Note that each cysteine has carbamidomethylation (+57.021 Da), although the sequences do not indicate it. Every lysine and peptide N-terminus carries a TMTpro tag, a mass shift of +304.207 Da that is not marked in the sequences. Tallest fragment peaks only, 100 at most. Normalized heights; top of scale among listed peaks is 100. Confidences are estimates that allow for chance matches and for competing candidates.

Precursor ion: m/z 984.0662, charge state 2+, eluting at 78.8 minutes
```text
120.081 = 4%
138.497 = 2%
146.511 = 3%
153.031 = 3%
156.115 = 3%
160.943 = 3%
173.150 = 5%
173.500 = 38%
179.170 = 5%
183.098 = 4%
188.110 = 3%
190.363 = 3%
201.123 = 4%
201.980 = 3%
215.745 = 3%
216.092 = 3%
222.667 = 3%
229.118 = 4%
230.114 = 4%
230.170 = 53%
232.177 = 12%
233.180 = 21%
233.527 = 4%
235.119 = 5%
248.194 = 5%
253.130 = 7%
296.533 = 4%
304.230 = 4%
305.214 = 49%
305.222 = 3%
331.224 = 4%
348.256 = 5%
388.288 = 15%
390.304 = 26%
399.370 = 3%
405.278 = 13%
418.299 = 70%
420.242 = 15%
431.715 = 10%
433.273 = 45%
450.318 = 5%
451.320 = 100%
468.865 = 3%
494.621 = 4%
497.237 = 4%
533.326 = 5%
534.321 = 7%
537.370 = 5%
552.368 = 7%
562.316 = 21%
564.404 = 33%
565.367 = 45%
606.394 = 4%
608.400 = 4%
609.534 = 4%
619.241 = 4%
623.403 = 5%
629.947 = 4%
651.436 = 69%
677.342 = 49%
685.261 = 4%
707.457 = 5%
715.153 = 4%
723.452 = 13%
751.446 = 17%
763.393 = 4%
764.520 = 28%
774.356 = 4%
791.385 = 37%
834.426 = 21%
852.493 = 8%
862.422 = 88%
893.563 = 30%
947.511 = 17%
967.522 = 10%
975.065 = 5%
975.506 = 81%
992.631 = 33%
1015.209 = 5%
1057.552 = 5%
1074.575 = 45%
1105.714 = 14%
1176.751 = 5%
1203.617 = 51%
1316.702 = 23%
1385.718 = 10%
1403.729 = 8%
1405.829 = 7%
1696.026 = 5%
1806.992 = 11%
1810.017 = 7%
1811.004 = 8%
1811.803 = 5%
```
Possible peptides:
1) QEDNAIVEISLK: 99%
Molecular formula: C74[13C]14H149N17[15N]4O28
Matched intensity: 62%
Protein match: Tetratricopeptide repeat protein 19, mitochondrial (Ttc19, D4A6D7)
Position in protein: 164-175
Taxon: Rattus norvegicus
Observed mass: 1966.118 Da
Residues the ladder does not order: none
Marked peaks:
451.320,y1 +K
564.404,y2 +L
651.436,y3 +S
764.520,y4 +I
893.563,y5 +E
992.631,y6 +V
1105.714,y7 +I
1176.751,y8 +A
1405.829,y10 +DN
433.273,b1 +Q
562.316,b2 +E
677.342,b3 +D
791.385,b4 +N
862.422,b5 +A
975.506,b6 +I
1074.575,b7 +V
1203.617,b8 +E
1316.702,b9 +I
1403.729,b10 +S
774.356,b4-NH3
1057.552,b7-NH3
1385.718,b10-H2O
405.278,a1
534.321,a2
763.393,a4
834.426,a5
947.511,a6
975.065,p-H2O^2
201.123,internal IS
229.118,internal VE
305.214,intact tag

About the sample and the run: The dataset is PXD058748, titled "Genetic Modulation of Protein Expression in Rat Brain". Species of origin: Rattus norvegicus. Recorded for this sample: material: whole brain. The digestion used trypsin. Acquisition: HCD on Orbitrap Fusion.